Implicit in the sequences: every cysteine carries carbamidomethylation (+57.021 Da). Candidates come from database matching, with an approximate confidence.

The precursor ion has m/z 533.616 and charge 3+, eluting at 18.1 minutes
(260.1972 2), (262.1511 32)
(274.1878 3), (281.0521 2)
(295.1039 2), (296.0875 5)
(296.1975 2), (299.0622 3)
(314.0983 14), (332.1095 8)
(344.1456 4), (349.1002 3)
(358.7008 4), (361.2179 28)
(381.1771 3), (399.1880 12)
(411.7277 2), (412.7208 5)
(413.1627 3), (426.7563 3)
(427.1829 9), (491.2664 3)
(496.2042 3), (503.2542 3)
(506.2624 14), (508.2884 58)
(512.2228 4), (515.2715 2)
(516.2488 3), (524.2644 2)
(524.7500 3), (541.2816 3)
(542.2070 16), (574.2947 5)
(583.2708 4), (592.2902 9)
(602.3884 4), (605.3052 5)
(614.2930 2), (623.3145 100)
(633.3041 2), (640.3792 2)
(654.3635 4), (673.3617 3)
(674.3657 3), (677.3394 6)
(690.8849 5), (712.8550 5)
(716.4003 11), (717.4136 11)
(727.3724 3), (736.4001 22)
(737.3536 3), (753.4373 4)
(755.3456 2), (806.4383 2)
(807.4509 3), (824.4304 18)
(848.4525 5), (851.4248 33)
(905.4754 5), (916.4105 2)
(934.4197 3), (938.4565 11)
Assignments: [(506.2624, "y4"), (716.4003, "y6 +PL"), (358.7008, "y6++"), (690.8849, "y13++"), (413.1627, "b4"), (512.2228, "b5 +V"), (583.2708, "b6 +A"), (755.3456, "b8 +AT"), (737.3536, "b8-H2O")]
Plausible peptides:
#1 SMGHVAATKPLPFDK | 90%
Calculated monoisotopic mass: 1597.8286 Da | Intensity explained: 9% | Backbone bonds with an ion: 7 of 14 | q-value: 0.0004 | Protein's organism: Myxococcus xanthus | Order not shown by the fragments: S1-M2, G3-H4, A7-T8, P10-L11, P12-K15
Apparently also in the isolation window: ESDLDFVSR, 2+, precursor 534.25. Ions: y2 262.1511, b3 332.1095, y3 361.2179, y4 508.2884, y5 623.3145, y6 736.4001, y7 851.4248, y8 938.4565

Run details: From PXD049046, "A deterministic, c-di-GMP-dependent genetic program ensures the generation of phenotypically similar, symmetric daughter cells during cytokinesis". The sample derives from Myxococcus xanthus. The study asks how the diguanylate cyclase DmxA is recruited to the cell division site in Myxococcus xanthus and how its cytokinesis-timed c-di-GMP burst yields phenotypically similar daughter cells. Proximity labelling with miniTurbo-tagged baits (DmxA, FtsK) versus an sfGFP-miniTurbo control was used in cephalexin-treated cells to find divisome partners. Conditions of this sample: material: cells; treatment: biotin 100 µM and cephalexin 35 µg/ml; time: 4 h; medium: 1% CTT liquid medium; extract: streptavidin enrichment of biotinylated proteins, on-bead tryptic digest. The peptides come from proteins digested with trypsin. Instrument: Orbitrap Exploris 480 (fragmentation by HCD).